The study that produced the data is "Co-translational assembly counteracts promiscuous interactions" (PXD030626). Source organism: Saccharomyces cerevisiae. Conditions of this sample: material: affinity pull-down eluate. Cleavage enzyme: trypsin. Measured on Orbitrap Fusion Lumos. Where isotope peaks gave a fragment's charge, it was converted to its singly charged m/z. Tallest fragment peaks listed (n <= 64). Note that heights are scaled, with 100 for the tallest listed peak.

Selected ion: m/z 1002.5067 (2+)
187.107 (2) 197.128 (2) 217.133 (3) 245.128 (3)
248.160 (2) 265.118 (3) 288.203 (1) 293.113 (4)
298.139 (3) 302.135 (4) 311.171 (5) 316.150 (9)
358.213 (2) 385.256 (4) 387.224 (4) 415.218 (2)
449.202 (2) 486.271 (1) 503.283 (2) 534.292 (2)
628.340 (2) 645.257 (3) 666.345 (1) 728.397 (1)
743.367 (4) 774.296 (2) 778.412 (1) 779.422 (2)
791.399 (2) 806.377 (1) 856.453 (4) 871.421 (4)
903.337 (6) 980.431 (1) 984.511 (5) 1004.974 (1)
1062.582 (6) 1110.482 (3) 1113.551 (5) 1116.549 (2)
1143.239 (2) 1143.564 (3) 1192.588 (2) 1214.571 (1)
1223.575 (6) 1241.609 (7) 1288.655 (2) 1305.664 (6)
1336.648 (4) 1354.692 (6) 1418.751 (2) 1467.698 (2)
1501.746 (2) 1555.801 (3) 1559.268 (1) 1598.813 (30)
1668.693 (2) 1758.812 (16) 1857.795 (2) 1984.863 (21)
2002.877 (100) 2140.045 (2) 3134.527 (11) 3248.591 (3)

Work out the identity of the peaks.
y13 (1598.813); y10 (1241.609); y11 (1354.692); y9 (1113.551); y8 (984.511); b2 (293.113); y6 (743.367); y3 (385.256); y14^2 (856.453); y7 (871.421); a2 (265.118); b9-NH3 (1116.549); internal-LPF (358.213); y5 (628.340); y13-NH3^2 (791.399); internal-PFLQEL (728.397); y2 (288.203); internal-PFLQ (486.271)

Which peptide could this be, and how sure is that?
{"EYLPFLQELQDNEPLR": "99%"}

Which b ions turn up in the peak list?
b2.

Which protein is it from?
Elongator complex protein 1 (IKI3, Q06706), residues 950 to 965.

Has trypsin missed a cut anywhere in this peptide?
No missed sites.